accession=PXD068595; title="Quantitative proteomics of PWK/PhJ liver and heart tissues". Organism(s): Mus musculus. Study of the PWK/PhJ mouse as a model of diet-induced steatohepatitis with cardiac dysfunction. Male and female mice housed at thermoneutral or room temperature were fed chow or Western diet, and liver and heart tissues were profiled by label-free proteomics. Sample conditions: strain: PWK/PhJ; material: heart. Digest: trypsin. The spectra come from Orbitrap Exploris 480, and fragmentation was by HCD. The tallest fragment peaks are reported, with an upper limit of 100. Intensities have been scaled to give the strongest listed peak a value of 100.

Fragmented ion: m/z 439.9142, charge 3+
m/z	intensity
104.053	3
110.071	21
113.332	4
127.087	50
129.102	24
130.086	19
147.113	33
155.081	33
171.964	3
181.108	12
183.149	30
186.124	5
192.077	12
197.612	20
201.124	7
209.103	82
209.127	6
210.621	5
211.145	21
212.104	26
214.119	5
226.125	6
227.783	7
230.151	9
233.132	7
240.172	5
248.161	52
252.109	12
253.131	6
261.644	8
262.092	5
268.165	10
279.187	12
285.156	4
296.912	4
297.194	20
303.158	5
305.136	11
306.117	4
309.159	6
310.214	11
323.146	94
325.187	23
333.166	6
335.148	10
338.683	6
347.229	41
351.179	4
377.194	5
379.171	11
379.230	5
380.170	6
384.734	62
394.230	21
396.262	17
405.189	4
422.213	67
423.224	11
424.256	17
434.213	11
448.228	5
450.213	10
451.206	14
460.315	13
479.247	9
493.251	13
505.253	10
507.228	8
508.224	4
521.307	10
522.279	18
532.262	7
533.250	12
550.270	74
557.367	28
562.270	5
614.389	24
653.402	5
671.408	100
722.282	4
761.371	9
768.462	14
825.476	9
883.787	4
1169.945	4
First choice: AHNVAGPGGPIVTK
Chance of being right: 99%
Molecular formula: C58H96N18O17
Calculated mass: 1316.7201 Da
Cleavages seen: 12 of 13
Protein's organism: Mus musculus
Residues the ladder does not order: A1-H2
Assignments:
y1	147.113
y2	248.161
y3	347.229
y4	460.315
y5	557.367
y5 2+	279.187
y6	614.389
y7	671.408
y8	768.462
y8 2+	384.734
y9	825.476
b2	209.103
b3	323.146
b4	422.213
b5	493.251
b6	550.270
b9	761.371
y1-H2O	129.102
y1-NH3	130.086
y2-H2O	230.151
y7-H2O	653.402
b3-H2O	305.136
b3-NH3	306.117
b4-NH3	405.189
b6-H2O	532.262
b6-NH3	533.250
a2	181.108
a6	522.279
int GP-CO	127.087
int GP	155.081
int PI-CO	183.149
int NV-CO	186.124
int VT	201.124
int PI	211.145
int GPG	212.104
int NV	214.119
int HN	252.109
int GPI	268.165
int NVA	285.156
int PIV	310.214
int VAGP	325.187
int HNV	351.179
int PGGPIV	521.307
imm H	110.071